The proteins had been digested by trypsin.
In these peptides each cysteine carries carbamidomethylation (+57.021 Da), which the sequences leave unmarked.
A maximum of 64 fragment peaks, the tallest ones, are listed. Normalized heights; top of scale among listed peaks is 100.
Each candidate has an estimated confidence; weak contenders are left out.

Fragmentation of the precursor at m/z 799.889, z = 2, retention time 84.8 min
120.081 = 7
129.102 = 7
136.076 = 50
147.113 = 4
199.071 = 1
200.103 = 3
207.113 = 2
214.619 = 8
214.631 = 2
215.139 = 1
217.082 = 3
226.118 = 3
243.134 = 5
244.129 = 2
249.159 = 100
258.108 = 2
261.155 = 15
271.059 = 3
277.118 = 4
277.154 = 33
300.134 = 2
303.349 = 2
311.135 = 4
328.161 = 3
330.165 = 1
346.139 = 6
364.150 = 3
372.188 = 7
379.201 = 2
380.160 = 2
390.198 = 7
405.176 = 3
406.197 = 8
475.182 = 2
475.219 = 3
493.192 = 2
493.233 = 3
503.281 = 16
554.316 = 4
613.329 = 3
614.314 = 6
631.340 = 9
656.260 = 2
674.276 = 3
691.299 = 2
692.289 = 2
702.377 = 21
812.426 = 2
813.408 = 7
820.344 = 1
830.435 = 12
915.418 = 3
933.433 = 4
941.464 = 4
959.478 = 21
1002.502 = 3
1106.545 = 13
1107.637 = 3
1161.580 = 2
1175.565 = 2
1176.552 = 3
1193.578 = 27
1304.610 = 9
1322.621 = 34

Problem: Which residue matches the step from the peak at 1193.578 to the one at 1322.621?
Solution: The spacing comes out at 129.043. That corresponds to glutamate (E), residue mass 129.043.

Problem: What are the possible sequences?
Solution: YIESFEQAQLENK, 0.99

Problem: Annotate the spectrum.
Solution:
Imm-F	120.081
y1-18	129.102
Imm-Y	136.076
y1	147.113
internal ES-18	199.071
internal QA	200.103
internal IE-28	215.139
internal ES	217.082
internal IE	243.134
y2-17	244.129
a2	249.159
internal EQ	258.108
y2	261.155
internal FE	277.118
b2	277.154
internal QAQ	328.161
internal IES	330.165
internal ESF-18	346.139
internal ESF	364.150
y3-18	372.188
y3	390.198
internal FEQ	405.176
b3	406.197
b4-18	475.219
internal ESFE	493.192
b4	493.233
y4	503.281
y5-18	613.329
y5-17	614.314
y5	631.340
y6	702.377
y7-18	812.426
y7-17	813.408
y7	830.435
y8-18	941.464
y8	959.478
y9	1106.545
y10-18	1175.565
y10-17	1176.552
y10	1193.578
y11-18	1304.610
y11	1322.621

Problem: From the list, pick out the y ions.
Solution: y1, y2, y3, y4, y5, y6, y7, y8, y9, y10 and y11.

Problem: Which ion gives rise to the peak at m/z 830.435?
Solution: The annotation at m/z 830.435 is y7, which stands for the last 7 residues (QAQLENK), charge 1+.

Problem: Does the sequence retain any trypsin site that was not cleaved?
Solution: Count: 0.